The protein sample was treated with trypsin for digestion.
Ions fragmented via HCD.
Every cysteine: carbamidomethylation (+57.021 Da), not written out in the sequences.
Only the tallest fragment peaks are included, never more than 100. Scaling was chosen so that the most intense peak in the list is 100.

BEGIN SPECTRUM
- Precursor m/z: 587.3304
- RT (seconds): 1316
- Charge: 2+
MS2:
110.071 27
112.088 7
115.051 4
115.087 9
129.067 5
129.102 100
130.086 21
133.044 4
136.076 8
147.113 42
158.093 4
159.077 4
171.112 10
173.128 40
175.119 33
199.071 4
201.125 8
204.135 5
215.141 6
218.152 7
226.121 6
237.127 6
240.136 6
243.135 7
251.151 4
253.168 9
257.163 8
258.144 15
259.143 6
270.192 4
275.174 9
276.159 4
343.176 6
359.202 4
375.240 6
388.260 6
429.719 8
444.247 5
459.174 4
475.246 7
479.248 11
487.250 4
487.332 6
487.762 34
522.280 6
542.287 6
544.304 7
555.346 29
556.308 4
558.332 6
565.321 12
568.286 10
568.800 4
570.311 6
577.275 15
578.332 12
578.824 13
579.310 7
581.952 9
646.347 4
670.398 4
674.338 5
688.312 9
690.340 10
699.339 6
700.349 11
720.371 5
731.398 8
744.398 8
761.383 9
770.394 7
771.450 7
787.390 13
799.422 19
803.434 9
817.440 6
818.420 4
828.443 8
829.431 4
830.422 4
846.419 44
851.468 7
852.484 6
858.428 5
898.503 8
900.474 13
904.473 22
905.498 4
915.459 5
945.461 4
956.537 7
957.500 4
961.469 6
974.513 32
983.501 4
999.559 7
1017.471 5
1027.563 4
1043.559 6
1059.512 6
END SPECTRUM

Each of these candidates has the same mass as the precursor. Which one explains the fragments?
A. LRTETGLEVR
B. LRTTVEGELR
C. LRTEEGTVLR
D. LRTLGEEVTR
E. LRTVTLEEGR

Final answer: D, LRTLGEEVTR. Ion matches (b and y): 7 for A, 5 for B, 6 for C, 10 for D and 5 for E.

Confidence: near certain
Peak labels: 175.119 -> y1; 904.473 -> y8; 799.422 -> b7; 578.824 -> precursor-NH3^2; 578.332 -> precursor-H2O^2; 690.340 -> y6; 803.434 -> y7; 253.168 -> b2-NH3; 898.503 -> b8; 999.559 -> b9; 112.088 -> imm(R-NH3); 522.280 -> y9-NH3^2; 375.240 -> y3; 259.143 -> y2-NH3; 1043.559 -> y9-NH3; 158.093 -> y1-NH3; 670.398 -> b6; 487.250 -> y4-NH3; 270.192 -> b2
Probable co-eluting peptide: SLKDEDVLQK (2+), giving 147.113 -> y1; 201.125 -> b2; 275.174 -> y2; 444.247 -> b4; 688.312 -> b6; 731.398 -> y6; 787.390 -> b7; 846.419 -> y7; 900.474 -> b8; 974.513 -> y8